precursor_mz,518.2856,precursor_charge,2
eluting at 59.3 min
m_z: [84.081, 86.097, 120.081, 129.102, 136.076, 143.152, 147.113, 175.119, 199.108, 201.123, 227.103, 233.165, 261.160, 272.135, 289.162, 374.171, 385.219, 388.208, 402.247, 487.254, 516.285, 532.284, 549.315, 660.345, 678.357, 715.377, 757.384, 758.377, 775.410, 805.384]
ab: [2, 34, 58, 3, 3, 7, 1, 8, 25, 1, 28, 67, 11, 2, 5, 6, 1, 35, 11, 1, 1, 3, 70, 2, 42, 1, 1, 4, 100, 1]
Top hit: FLPEFLNR
Estimated confidence: 0.99
Molecular formula: C50H74N12O12 | Share of listed intensity explained: 96% | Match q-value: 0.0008 | From protein: Clp R domain-containing protein (SMACR_08097, A0A8S8ZQW4) | Taxon: Sordaria macrospora | Neutral mass: 1034.557 Da | Cleavage: one end was not made by the enzyme | Order not fixed by the main ion series: F1-L2
Assigned peaks:
y1	175.119
y2	289.162
y3	402.247
y4	549.315
y5	678.357
y6	775.410
y6++	388.208
b2	261.160
b4	487.254
y2-NH3	272.135
y3-NH3	385.219
y4-NH3	532.284
y5-H2O	660.345
y6-NH3	758.377
a2	233.165
internal PE-CO	199.108
internal PE	227.103
internal PEF	374.171
Imm-L/I	86.097
Imm-F	120.081

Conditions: Sample origin: Sordaria macrospora. Experimental condition: strain: R19027 (wild type); genotype: wild type; genome: PRJNA391581; material: mycelium; time: 7 days; medium: BMM liquid medium; method: trypsin digestion, pH 8. Digestion of the proteins employed trypsin.